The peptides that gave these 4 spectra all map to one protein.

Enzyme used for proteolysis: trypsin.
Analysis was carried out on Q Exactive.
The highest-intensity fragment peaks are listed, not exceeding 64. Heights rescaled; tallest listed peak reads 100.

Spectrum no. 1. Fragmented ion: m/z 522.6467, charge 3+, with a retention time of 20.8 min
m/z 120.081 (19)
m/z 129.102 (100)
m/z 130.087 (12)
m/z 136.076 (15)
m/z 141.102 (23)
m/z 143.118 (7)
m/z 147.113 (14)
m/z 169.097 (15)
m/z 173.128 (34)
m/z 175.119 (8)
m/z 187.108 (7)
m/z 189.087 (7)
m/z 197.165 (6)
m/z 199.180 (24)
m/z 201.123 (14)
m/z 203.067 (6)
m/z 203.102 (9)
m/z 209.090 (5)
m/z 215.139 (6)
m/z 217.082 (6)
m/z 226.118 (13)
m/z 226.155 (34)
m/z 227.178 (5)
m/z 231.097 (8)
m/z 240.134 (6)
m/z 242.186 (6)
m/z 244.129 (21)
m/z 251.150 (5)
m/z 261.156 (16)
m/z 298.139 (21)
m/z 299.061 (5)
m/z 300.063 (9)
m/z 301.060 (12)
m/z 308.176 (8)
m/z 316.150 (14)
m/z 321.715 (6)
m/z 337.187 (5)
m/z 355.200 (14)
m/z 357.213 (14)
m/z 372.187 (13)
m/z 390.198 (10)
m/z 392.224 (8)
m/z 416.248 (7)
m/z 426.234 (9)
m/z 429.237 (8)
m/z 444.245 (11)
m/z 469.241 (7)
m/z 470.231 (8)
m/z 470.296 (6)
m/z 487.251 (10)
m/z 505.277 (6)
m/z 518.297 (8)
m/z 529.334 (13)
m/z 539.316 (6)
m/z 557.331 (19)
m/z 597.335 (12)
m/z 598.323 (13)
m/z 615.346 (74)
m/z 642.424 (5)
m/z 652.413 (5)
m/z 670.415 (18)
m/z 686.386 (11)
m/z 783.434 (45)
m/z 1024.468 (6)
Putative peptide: ILKDSLLPAPKENK
Estimated confidence: confident, 99%
Peaks accounted for:
* 129.102 = y1-H2O
* 615.346 = y5
* 783.434 = y7
* 199.180 = a2
* 298.139 = int DSL-H2O
* 244.129 = y2-NH3
* 557.331 = b5
* 670.415 = b6
* 261.156 = y2
* 316.150 = int DSL
* 147.113 = y1
* 357.213 = int LKD
* 355.200 = int PKE
* 529.334 = a5
* 598.323 = y5-NH3
* 372.187 = y3-H2O
* 130.087 = y1-NH3
* 597.335 = y5-H2O
* 444.245 = int LKDS
* 686.386 = y6
* 390.198 = y3
* 426.234 = int APKE
* 518.297 = y4
* 308.176 = y5^2+
* 392.224 = y7^2+
* 429.237 = int DSLL
* 469.241 = int PKEN
* 539.316 = b5-H2O
* 470.296 = b4
* 227.178 = b2
* 337.187 = int PKE-H2O

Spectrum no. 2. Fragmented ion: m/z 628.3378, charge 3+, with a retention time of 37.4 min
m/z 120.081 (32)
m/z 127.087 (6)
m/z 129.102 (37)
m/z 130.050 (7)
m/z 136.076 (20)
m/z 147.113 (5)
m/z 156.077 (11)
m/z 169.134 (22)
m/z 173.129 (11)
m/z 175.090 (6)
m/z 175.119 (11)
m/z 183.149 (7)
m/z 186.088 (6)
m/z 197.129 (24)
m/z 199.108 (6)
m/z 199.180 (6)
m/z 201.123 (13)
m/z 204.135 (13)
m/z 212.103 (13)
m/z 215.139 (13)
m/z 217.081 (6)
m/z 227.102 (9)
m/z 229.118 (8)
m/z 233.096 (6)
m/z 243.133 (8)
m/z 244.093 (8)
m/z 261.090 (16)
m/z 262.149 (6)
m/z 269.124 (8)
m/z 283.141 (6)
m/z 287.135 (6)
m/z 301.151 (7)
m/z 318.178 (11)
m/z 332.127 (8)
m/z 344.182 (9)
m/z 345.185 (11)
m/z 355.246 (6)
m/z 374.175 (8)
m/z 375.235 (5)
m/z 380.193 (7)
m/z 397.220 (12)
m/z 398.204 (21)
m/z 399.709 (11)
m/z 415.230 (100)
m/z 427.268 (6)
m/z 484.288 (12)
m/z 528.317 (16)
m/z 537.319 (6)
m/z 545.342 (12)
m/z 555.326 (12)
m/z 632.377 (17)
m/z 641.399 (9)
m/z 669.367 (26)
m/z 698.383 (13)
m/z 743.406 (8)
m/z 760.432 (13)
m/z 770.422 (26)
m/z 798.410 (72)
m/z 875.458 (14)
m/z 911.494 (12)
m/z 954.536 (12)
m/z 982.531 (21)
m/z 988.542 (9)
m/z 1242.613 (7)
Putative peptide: RVVEANELAMEIIPNGK
Estimated confidence: confident, 99%
Peaks accounted for:
* 415.230 = y4
* 798.410 = b7
* 129.102 = y1-H2O
* 120.081 = b2-NH3^2+
* 669.367 = b6
* 398.204 = y4-NH3
* 982.531 = b9
* 528.317 = y5
* 261.090 = int ME
* 215.139 = int EL-CO
* 204.135 = y2
* 201.123 = int VE-CO
* 212.103 = int PN
* 911.494 = b8
* 555.326 = b5
* 954.536 = a9
* 484.288 = b4
* 397.220 = y4-H2O
* 399.709 = b7^2+
* 318.178 = y3
* 641.399 = y6
* 269.124 = int PNG
* 332.127 = int AME
* 229.118 = int VE
* 243.133 = int EL
* 244.093 = int NE
* 374.175 = int MEI
* 301.151 = y3-NH3
* 1242.613 = b11
* 186.088 = int AN
* 355.246 = b3
* 537.319 = b5-H2O
* 233.096 = int ME-CO
* 147.113 = y1

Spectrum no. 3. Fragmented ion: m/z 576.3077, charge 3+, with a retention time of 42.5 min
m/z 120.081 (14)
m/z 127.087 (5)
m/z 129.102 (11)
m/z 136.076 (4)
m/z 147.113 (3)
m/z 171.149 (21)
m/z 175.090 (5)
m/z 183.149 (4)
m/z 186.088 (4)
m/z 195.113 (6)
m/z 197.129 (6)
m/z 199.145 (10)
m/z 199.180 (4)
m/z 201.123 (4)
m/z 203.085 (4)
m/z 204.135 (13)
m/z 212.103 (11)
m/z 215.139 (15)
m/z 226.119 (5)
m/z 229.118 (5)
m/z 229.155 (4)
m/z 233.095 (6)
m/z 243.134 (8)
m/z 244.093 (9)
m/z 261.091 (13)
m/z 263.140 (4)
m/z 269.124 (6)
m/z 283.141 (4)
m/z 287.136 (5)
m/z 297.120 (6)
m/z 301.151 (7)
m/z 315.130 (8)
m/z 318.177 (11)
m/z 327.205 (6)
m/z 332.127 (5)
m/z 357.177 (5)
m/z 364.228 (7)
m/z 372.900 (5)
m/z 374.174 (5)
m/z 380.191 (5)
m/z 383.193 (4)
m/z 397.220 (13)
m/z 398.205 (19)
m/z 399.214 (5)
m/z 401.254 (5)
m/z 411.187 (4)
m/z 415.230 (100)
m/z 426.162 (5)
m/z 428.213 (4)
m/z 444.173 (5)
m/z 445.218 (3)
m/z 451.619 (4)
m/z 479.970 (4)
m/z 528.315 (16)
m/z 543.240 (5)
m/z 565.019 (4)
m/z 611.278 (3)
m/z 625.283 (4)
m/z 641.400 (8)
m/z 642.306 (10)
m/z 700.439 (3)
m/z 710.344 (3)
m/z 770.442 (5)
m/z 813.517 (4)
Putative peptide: VVEANELAMEIIPNGK
Estimated confidence: confident, 99%
Peaks accounted for:
* 415.230 = y4
* 171.149 = a2
* 398.205 = y4-NH3
* 528.315 = y5
* 215.139 = int EL-CO
* 261.091 = int ME
* 204.135 = y2
* 397.220 = y4-H2O
* 318.177 = y3
* 212.103 = int PN
* 129.102 = y1-H2O
* 642.306 = b6
* 199.145 = b2
* 244.093 = int NE
* 243.134 = int EL
* 641.400 = y6
* 315.130 = int EAN
* 301.151 = y3-NH3
* 297.120 = int EAN-H2O
* 269.124 = int PNG
* 233.095 = int ME-CO
* 374.174 = int MEI
* 229.118 = int VE
* 357.177 = int NEL
* 770.442 = y7
* 444.173 = int EANE
* 175.090 = int AM-CO
* 332.127 = int AME
* 203.085 = int AM
* 201.123 = int VE-CO
* 428.213 = int ANEL
* 625.283 = b6-NH3
* 186.088 = int AN
* 147.113 = y1

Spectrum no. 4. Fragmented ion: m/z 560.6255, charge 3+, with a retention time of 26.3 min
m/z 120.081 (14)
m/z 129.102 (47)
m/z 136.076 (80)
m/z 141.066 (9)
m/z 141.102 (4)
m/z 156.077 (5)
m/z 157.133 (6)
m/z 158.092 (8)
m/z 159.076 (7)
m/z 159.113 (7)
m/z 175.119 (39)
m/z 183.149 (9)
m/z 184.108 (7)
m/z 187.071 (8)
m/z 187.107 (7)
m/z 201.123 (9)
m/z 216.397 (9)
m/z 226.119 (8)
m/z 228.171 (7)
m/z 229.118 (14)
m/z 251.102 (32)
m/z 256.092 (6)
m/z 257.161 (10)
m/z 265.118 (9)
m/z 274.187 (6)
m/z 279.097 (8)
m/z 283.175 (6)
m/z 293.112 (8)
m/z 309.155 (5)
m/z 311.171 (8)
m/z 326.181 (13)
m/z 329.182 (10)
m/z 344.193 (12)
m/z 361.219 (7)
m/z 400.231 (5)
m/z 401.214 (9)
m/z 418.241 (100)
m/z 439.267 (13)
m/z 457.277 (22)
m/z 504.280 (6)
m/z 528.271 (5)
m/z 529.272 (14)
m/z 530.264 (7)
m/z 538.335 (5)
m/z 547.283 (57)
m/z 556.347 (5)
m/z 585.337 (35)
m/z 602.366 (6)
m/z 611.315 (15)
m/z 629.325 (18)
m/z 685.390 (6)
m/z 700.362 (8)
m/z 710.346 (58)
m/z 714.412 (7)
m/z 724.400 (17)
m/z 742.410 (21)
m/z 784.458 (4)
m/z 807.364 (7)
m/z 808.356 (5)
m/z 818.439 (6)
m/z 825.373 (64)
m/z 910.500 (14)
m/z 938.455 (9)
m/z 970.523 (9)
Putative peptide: ADVKGGTIIDYEGSVR
Estimated confidence: confident, 99%
Peaks accounted for:
* 418.241 = y4
* 136.076 = imm(Y)
* 825.373 = y7
* 710.346 = y6
* 547.283 = y5
* 175.119 = y1
* 251.102 = int DY-CO
* 742.410 = b8
* 629.325 = b7
* 724.400 = b8-H2O
* 611.315 = b7-H2O
* 229.118 = int ID
* 529.272 = y5-H2O
* 344.193 = y3-NH3
* 257.161 = y2-NH3
* 329.182 = int GGTI
* 265.118 = int YE-CO
* 201.123 = int ID-CO
* 938.455 = y8
* 970.523 = b10
* 401.214 = y4-NH3
* 158.092 = y1-NH3
* 279.097 = int DY
* 187.071 = b2
* 293.112 = int YE
* 807.364 = y7-H2O
* 187.107 = int SV
* 159.113 = int SV-CO
* 361.219 = y3
* 714.412 = a8
* 159.076 = a2
* 228.171 = int VK
* 274.187 = y2
* 400.231 = y4-H2O

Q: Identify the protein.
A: UTP--glucose-1-phosphate uridylyltransferase (AA0117_g7352, A0A177DF97, Alternaria alternata).

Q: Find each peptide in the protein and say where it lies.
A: ILKDSLLPAPKENK (212-225), ADVKGGTIIDYEGSVR (297-312), RVVEANELAMEIIPNGK (350-366), VVEANELAMEIIPNGK (351-366).

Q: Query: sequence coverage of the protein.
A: 47 out of 522 residues (9%).